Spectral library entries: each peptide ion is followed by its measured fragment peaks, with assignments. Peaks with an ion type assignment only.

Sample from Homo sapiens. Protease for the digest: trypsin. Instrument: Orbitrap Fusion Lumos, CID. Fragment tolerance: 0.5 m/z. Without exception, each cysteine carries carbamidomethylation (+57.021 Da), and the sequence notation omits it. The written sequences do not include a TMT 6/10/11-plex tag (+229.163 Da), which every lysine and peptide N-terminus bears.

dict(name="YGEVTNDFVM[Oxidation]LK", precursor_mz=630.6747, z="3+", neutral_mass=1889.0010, ms2=[
    (318.8,13.77,"y3++"),
    (368.3,12.62,"y4++"),
    (376.3,72.56,"y1"),
    (377.3,6.60,"y1 isotope"),
    (441.8,5.28,"y5++"),
    (489.5,43.09,"y2"),
    (499.3,4.35,"y6++"),
    (504.9,17.10,"b7++"),
    (578.4,43.07,"b8++"),
    (636.5,24.15,"y3"),
    (678.4,13.00,"b4"),
    (692.6,13.95,"b10-H2O++"),
    (701.5,100.00,"b10++"),
    (735.5,15.28,"y4"),
    (749.1,4.87,"b11-H2O++"),
    (758.0,32.23,"b11++"),
    (779.4,4.85,"b5"),
    (893.5,4.84,"b6"),
    (1008.5,23.86,"b7"),
    (1009.5,4.45,"b7 isotope"),
    (1155.6,21.12,"b8"),
    (1254.7,11.77,"b9")
])
Conf.: 99%

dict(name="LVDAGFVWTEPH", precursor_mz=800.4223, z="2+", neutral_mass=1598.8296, ms2=[
    (235.1,10.53,"y2-H2O"),
    (253.1,15.17,"y2"),
    (364.2,2.93,"y3-H2O"),
    (442.3,2.97,"b2"),
    (466.2,2.32,"y4-NH3"),
    (483.2,4.42,"y4"),
    (557.4,16.86,"b3"),
    (628.5,3.73,"b4"),
    (669.3,10.69,"y5"),
    (685.6,4.46,"b5"),
    (768.5,4.22,"y6"),
    (769.5,2.36,"y6 isotope"),
    (791.6,16.56,"prec-H2O++"),
    (832.6,17.31,"b6"),
    (931.6,34.79,"b7"),
    (1043.6,10.37,"y9"),
    (1117.7,16.20,"b8"),
    (1200.7,3.93,"b9-H2O"),
    (1218.8,10.20,"b9"),
    (1257.6,2.56,"y11"),
    (1319.8,2.69,"a10"),
    (1329.8,17.49,"b10-H2O"),
    (1347.8,100.00,"b10")
])
Conf.: 99%

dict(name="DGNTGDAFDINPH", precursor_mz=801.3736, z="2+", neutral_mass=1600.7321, ms2=[
    (235.1,9.91,"y2-H2O"),
    (253.1,14.23,"y2"),
    (480.3,11.86,"y4"),
    (789.5,31.52,"b6"),
    (792.6,43.33,"prec-H2O++"),
    (813.5,11.29,"y7"),
    (860.5,10.28,"b7"),
    (1007.6,9.81,"b8"),
    (1122.6,52.15,"b9"),
    (1235.7,28.15,"b10"),
    (1332.6,6.56,"b11-NH3"),
    (1349.7,100.00,"b11")
])
Conf.: 99%